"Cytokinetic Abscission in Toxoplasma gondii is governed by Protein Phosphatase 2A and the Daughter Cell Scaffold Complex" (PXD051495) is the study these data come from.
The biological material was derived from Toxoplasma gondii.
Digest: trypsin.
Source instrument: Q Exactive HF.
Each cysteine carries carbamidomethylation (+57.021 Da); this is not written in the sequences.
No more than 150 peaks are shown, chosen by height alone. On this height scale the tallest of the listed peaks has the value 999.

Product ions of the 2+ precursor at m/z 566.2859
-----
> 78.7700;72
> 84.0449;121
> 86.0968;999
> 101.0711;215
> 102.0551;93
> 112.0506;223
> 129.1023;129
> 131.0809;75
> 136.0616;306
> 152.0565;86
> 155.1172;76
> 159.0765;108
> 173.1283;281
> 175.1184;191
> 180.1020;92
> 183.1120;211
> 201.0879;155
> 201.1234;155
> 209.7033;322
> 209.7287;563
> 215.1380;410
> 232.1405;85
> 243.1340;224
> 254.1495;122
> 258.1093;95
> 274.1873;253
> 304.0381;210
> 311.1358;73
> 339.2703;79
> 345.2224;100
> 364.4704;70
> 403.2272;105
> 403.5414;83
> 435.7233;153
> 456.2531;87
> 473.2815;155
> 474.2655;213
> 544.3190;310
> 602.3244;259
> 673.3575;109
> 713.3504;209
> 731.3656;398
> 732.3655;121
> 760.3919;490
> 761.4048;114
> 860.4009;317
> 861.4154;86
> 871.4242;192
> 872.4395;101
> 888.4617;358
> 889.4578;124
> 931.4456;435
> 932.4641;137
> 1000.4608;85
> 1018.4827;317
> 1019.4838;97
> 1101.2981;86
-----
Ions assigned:
m/z 175.12: y1 +R
m/z 274.19: y2 +V
m/z 403.23: y3 +E
m/z 474.27: y4 +A
m/z 602.32: y5 +Q
m/z 731.37: y6 +E
m/z 860.40: y7 +E
m/z 931.45: y8 +A
m/z 1018.48: y9 +S
m/z 201.12: b2 +LS
m/z 456.25: y4-H2O
m/z 713.35: y6-H2O
m/z 1000.46: y9-H2O
m/z 183.11: b2-H2O
m/z 254.15: b3-H2O
m/z 173.13: a2
m/z 131.08: int(SA-CO)
m/z 159.08: int(SA)
m/z 201.09: int(AE)
m/z 258.11: int(EQ)
m/z 84.04: imm E-H2O
m/z 86.10: imm L/I
m/z 101.07: imm Q
m/z 102.06: imm E
m/z 732.37: y6 M+1
m/z 1019.48: y9 M+1
Proposed peptide: LSAEEQAEVR (99%)
Modified residues: none | Formula: C46H78N14O19 | Error: +0.4 ppm | Explained intensity: 50% | Backbone bonds with an ion: 9 of 9 | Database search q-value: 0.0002 | Observed mass: 1130.557 Da